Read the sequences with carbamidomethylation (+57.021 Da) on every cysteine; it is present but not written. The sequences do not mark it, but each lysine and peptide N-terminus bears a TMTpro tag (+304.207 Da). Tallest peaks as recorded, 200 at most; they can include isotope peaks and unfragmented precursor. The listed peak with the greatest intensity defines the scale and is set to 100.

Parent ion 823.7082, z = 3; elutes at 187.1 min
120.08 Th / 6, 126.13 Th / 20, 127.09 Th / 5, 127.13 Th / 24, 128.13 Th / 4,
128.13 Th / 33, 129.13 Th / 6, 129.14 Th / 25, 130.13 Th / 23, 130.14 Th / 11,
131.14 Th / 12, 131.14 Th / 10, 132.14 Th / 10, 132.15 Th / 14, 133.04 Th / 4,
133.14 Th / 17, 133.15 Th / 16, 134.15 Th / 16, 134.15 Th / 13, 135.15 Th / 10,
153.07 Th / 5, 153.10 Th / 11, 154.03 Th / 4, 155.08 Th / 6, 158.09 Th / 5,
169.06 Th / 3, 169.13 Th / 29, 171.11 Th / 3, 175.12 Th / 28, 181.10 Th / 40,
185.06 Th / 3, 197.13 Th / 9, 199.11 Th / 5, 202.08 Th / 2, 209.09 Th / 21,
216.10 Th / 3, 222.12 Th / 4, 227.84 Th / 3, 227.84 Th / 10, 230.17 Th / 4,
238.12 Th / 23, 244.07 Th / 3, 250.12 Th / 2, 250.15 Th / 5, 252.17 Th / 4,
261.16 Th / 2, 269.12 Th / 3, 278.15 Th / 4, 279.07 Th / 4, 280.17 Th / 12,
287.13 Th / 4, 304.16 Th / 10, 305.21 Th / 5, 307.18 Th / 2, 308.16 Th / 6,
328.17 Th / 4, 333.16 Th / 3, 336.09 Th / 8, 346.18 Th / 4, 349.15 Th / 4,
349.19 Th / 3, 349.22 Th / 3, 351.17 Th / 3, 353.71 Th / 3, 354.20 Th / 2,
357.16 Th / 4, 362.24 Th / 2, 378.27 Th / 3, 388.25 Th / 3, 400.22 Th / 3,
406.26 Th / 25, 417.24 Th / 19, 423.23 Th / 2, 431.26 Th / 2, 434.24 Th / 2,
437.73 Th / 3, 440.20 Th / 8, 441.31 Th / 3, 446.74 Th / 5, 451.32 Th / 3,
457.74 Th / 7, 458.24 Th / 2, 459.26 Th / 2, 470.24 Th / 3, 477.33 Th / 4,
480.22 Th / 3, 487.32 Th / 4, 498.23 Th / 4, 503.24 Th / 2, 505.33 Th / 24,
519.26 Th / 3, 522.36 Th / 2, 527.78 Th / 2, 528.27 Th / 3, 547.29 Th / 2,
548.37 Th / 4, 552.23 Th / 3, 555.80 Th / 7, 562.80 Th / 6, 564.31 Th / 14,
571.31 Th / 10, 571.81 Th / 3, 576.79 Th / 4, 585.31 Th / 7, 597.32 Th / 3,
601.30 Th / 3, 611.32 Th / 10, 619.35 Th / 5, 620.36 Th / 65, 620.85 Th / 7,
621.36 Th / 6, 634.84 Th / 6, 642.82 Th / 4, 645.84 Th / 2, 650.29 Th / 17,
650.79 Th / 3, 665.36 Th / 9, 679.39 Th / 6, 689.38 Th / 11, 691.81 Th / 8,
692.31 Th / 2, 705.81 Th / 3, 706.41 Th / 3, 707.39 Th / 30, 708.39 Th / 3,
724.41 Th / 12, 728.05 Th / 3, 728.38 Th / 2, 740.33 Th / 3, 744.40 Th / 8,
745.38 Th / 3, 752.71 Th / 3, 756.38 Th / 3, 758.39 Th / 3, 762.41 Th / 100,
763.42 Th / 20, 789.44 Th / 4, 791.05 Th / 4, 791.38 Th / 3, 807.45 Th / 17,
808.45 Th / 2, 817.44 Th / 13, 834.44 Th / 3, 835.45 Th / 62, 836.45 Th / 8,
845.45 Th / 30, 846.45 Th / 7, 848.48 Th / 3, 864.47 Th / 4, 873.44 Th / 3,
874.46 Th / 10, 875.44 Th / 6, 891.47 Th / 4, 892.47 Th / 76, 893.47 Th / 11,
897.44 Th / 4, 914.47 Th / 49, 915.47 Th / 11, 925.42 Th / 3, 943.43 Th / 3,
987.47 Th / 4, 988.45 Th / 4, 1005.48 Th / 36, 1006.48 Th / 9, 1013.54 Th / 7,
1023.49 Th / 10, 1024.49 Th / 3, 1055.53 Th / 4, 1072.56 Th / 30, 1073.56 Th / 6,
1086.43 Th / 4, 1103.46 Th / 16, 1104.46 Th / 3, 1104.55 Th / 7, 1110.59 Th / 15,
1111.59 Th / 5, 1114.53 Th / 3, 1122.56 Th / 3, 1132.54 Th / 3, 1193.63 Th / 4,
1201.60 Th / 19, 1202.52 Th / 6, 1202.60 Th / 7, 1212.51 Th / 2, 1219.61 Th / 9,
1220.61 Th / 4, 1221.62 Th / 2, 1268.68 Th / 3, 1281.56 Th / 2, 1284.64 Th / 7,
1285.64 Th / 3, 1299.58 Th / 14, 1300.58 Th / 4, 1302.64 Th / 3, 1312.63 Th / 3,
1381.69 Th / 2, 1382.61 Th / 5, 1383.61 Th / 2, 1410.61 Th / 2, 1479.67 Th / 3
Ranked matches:
  TVDSQGPT[Phospho]PVCT[Phospho]PTFLER: 99%
Mods: phosphorylation on T8 and phosphorylation on T12 | Monoisotopic mass: 2468.1020 Da | Error: +0.3 ppm | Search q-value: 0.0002 | Taxon: Homo sapiens
Labelled peaks: 120.08 is Imm-F; 126.13 is tag reporter; 127.09 is internal GP-CO; 127.13 is tag reporter; 128.13 is tag reporter; 128.13 is tag reporter; 129.13 is tag reporter; 129.14 is tag reporter; 130.13 is tag reporter; 130.14 is tag reporter; 131.14 is tag reporter; 131.14 is tag reporter; 132.14 is tag reporter; 132.15 is tag reporter; 133.04 is Imm-C(cam); 133.14 is tag reporter; 133.15 is tag reporter; 134.15 is tag reporter; 134.15 is tag reporter; 135.15 is tag reporter; 155.08 is internal GP; 158.09 is y1-NH3; 169.13 is internal PV-CO; 171.11 is internal PT-CO; 175.12 is y1; 181.10 is internal PT-H2O; 197.13 is internal PV; 199.11 is internal PT; 216.10 is internal SQ; 261.16 is internal FL; 279.07 is internal PT[Phospho]; 287.13 is y2-NH3; 304.16 is y2; 305.21 is intact tag; 328.17 is internal PTF-H2O; 336.09 is internal GPT[Phospho]; 346.18 is internal PTF; 357.16 is internal PVC; 378.27 is a1; 400.22 is y3-NH3; 406.26 is b1; 417.24 is y3; 423.23 is y7-H3PO4 2+; 459.26 is internal PTFL; 477.33 is a2; 487.32 is b2-H2O; 503.24 is y8-H3PO4 2+; 505.33 is b2; 547.29 is y4-NH3; 552.23 is y8 2+; 564.31 is y4; 601.30 is y10-H3PO4 2+; 620.36 is b3; 621.36 is b3 13C; 650.29 is y10 2+; 650.79 is y10 2+ 13C; 665.36 is y5; 679.39 is a4; 689.38 is b4-H2O; 691.81 is y11-H3PO4 2+; 692.31 is y11-H3PO4 2+ 13C; 707.39 is b4; 708.39 is b4 13C; 740.33 is y12-H3PO4 2+; 744.40 is y6-H2O; 745.38 is y6-NH3; 762.41 is y6; 763.42 is y6 13C; 791.05 is p-H3PO4 3+; 791.38 is p-H3PO4 3+ 13C; 807.45 is a5; 808.45 is a5 13C; 817.44 is b5-H2O; 835.45 is b5; 836.45 is b5 13C; 845.45 is y7-H3PO4; 846.45 is y7-H3PO4 13C; 864.47 is a6; 874.46 is b6-H2O; 875.44 is b6-NH3; 892.47 is b6; 893.47 is b6 13C; 925.42 is y7-H2O; 943.43 is y7; 1005.48 is y8-H3PO4; 1006.48 is y8-H3PO4 13C; 1072.56 is b8-H3PO4; 1073.56 is b8-H3PO4 13C; 1086.43 is y8-NH3; 1103.46 is y8; 1104.46 is y8 13C; 1104.55 is y9-H3PO4; 1201.60 is y10-H3PO4; 1202.52 is y9; 1202.60 is y10-H3PO4 13C; 1268.68 is b10-H3PO4; 1281.56 is y10-H2O; 1299.58 is y10; 1300.58 is y10 13C; 1382.61 is y11-H3PO4; 1383.61 is y11-H3PO4 13C; 1479.67 is y12-H3PO4

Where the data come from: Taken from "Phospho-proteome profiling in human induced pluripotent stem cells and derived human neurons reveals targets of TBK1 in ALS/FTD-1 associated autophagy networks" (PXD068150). Species: Homo sapiens. Proteins were cut into peptides with trypsin. Fragmentation: HCD.